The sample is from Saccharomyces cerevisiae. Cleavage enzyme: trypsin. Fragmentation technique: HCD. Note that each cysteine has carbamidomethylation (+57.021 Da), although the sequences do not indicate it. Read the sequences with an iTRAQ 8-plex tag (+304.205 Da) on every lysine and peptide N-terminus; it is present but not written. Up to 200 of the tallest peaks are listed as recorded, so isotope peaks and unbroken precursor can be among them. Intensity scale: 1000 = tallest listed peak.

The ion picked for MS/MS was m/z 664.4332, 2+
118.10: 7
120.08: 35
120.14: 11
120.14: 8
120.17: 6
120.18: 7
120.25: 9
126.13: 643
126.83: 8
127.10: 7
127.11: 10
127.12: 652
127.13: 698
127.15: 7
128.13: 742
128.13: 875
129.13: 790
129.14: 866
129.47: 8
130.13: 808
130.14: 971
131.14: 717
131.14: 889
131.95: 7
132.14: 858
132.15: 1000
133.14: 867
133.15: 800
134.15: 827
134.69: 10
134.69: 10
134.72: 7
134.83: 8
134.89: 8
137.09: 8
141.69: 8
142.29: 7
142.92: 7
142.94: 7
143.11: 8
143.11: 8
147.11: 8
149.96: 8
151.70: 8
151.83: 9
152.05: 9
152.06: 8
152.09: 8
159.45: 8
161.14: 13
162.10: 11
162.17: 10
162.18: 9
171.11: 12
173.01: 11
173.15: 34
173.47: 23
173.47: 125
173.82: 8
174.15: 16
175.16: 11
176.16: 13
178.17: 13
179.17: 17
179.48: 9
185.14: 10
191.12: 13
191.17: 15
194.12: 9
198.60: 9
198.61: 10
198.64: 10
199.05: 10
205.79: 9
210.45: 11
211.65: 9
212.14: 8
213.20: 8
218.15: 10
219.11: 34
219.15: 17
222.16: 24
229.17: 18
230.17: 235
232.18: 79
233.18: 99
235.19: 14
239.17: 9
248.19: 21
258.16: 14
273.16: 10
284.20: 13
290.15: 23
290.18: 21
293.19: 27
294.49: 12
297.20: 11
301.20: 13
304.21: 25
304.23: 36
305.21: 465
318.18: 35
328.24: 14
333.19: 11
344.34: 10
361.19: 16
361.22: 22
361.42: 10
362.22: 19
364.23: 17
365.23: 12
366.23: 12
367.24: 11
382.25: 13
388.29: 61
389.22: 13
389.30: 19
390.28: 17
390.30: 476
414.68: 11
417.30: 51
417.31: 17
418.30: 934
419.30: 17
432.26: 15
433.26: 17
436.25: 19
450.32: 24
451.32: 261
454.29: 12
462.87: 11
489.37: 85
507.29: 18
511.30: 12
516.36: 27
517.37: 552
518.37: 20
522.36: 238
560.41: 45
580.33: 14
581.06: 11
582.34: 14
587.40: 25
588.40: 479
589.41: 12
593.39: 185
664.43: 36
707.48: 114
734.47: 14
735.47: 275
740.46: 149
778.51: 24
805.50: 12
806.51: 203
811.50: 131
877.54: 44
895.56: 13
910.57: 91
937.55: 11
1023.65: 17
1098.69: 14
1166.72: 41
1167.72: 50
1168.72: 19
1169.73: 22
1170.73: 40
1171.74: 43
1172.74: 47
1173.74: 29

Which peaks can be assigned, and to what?
m/z 290.15: int. AFA
m/z 305.21: whole tag
m/z 318.18: int. VAF
m/z 361.19: int. AFAA
m/z 389.22: int. VAFA
m/z 390.30: a1
m/z 418.30: b1
m/z 419.30: b1 isotope
m/z 451.32: y1
m/z 489.37: a2
m/z 517.37: b2
m/z 518.37: b2 isotope
m/z 522.36: y2
m/z 560.41: a3
m/z 588.40: b3
m/z 589.41: b3 isotope
m/z 593.39: y3
m/z 664.43: precursor 2+
m/z 707.48: a4
m/z 735.47: b4
m/z 740.46: y4
m/z 778.51: a5
m/z 806.51: b5
m/z 811.50: y5
m/z 877.54: b6
m/z 910.57: y6

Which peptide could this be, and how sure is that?
LVAFAAK
Estimated probability: 99%